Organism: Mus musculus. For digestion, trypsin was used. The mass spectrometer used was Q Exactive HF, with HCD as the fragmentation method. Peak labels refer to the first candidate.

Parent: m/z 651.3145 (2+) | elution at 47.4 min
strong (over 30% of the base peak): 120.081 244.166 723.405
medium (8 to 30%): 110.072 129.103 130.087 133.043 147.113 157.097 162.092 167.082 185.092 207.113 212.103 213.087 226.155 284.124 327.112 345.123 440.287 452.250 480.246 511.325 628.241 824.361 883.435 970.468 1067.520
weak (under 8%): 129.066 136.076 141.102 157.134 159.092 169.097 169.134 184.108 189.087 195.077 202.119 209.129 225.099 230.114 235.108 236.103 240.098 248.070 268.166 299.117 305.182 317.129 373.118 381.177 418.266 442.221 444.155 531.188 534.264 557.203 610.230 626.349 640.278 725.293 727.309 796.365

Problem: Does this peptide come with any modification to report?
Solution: Yes: carbamidomethylation on C5.

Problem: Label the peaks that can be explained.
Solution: y1 at 147.113, y2 at 244.166, y4 at 440.287, y5 at 511.325, y6 at 626.349, y7 at 723.405, y8 at 883.435, y8^2 at 442.221, y9 at 970.468, y10 at 1067.520, y10^2 at 534.264, b2 at 235.108, y1-H2O at 129.103, y1-NH3 at 130.087, y2-H2O at 226.155, a2 at 207.113, internal-AP-CO at 141.102, internal-SP-CO at 157.097, internal-SP-H2O at 167.082, internal-AP at 169.097, internal-SP at 185.092, internal-PD at 213.087, internal-SC[+57.0215] at 248.070, internal-APV at 268.166, internal-PDA at 284.124, internal-PSC[+57.0215]-H2O at 327.112, internal-PSC[+57.0215] at 345.123, internal-C[+57.0215]PD at 373.118, internal-PDAP at 381.177, internal-C[+57.0215]PDA at 444.155, internal-PDAPV at 480.246, internal-PSC[+57.0215]PD at 557.203, internal-PSC[+57.0215]PDA at 628.241, immonium F at 120.081, immonium C(cam) at 133.043

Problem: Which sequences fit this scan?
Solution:
* FSPSC[+57.0215]PDAPVPK (confidence 99%)

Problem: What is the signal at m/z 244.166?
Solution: The peak at m/z 244.166 belongs to y2, i.e. the last 2 residues (PK), charge 1+.

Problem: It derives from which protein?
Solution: Mucin-2 (Muc5b, E9Q5I3), residues 1063 to 1074.

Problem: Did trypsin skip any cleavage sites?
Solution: Missed sites: 0.

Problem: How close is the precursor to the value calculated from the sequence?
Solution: The theoretical m/z is 651.3134, which gives an error of +1.7 ppm.